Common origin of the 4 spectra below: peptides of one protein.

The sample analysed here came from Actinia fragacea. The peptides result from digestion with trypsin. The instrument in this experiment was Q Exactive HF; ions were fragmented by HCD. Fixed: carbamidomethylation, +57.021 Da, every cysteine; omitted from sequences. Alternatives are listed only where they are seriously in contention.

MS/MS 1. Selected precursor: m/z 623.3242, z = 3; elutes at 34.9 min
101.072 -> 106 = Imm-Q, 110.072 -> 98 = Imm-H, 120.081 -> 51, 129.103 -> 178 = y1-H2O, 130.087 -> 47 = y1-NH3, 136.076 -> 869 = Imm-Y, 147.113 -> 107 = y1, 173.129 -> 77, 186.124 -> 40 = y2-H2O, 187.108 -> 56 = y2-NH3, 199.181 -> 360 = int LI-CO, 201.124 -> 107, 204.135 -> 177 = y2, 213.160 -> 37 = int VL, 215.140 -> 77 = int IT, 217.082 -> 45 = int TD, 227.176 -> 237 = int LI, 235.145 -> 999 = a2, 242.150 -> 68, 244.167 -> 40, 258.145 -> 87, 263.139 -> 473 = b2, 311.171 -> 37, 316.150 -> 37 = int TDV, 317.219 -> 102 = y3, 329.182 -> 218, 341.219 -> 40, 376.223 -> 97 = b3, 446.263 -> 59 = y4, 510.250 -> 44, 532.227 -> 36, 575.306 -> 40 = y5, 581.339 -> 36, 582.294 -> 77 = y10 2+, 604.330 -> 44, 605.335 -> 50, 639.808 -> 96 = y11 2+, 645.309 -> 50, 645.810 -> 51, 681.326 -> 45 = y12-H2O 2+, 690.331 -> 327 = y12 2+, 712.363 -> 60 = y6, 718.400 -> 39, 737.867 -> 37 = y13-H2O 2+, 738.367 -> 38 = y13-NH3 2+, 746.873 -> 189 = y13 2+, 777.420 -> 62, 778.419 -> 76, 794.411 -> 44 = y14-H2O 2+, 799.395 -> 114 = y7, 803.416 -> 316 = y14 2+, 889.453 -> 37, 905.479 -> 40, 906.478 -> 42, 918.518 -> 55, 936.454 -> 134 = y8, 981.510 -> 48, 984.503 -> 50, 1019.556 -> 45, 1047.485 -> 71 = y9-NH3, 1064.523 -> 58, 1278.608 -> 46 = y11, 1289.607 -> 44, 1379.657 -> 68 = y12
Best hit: YVLITDVQHSHEELGK - 0.99

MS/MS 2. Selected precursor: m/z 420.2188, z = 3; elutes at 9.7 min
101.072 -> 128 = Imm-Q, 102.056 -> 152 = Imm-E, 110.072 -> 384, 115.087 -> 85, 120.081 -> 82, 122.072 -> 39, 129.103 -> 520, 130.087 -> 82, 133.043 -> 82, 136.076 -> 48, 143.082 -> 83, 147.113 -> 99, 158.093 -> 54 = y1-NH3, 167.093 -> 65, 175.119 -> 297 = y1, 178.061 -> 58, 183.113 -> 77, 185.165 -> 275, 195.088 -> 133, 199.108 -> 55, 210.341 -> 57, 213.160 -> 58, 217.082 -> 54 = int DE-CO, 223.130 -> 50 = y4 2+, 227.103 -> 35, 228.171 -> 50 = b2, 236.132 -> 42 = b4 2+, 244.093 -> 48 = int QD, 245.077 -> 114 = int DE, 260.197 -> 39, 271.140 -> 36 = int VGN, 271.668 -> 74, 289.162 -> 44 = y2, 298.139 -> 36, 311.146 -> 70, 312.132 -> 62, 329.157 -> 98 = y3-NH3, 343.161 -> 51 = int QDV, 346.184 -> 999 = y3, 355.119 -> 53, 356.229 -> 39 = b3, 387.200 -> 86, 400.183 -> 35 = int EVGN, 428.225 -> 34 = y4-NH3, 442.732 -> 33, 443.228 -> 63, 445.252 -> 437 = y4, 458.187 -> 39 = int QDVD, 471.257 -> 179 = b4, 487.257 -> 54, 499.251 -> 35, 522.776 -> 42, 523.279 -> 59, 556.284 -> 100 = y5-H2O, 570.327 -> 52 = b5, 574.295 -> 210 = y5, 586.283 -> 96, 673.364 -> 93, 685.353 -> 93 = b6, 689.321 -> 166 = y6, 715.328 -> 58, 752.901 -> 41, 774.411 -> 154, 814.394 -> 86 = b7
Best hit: VKQDVDEVGNR - 0.98

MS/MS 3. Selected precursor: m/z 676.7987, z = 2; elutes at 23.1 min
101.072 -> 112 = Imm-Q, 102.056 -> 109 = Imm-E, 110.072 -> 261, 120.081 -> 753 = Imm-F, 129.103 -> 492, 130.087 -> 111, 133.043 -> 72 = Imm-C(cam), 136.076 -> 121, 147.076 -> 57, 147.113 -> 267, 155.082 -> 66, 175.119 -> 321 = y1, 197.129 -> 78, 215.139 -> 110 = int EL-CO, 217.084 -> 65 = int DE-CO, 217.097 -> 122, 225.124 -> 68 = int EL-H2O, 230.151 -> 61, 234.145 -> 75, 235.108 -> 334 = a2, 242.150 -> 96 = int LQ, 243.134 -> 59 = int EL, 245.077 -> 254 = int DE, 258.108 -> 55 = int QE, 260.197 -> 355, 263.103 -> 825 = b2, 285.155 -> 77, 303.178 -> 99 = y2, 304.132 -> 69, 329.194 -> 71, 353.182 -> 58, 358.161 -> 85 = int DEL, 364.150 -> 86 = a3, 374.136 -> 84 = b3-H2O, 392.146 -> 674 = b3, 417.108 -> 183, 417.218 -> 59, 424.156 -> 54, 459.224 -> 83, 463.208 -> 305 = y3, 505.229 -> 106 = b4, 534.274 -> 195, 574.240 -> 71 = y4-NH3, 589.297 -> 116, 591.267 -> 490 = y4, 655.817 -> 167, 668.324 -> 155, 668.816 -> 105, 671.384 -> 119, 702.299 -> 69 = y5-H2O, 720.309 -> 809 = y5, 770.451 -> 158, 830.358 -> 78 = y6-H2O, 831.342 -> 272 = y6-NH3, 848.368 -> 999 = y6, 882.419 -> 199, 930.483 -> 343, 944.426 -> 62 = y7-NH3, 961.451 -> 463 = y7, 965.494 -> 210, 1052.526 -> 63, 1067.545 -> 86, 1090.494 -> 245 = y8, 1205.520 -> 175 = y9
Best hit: FDELQEQCQR - 0.99

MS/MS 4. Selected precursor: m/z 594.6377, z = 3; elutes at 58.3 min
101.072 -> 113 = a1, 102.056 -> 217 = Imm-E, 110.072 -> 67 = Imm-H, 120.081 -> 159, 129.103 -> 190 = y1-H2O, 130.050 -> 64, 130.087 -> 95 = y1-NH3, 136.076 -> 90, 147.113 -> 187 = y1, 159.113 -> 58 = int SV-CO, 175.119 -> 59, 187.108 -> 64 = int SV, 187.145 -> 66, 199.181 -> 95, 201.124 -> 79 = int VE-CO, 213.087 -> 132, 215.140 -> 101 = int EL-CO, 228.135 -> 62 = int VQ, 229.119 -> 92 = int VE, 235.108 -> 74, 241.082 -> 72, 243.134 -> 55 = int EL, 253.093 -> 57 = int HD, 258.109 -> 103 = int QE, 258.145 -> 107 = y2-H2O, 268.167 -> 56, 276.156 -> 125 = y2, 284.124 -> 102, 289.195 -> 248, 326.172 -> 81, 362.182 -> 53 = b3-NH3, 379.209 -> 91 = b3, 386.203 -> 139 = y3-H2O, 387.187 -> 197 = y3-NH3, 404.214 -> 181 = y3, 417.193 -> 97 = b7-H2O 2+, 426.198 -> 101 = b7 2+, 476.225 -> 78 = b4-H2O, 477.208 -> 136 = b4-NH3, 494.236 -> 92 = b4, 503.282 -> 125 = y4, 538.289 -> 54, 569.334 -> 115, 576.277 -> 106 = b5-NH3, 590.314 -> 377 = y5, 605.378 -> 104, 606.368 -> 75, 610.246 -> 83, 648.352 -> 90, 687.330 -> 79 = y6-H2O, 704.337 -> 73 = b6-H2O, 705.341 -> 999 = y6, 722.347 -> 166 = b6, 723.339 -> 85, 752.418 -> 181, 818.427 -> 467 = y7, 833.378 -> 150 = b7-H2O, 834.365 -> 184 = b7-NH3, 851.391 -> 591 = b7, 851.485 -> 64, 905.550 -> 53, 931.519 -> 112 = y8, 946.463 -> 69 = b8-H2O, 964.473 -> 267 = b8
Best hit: QLHDVEELLDSVQEK - 0.99

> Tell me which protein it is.
Nesprin-1-like (LOC116308019, A0A6P8J3K3, Actinia tenebrosa).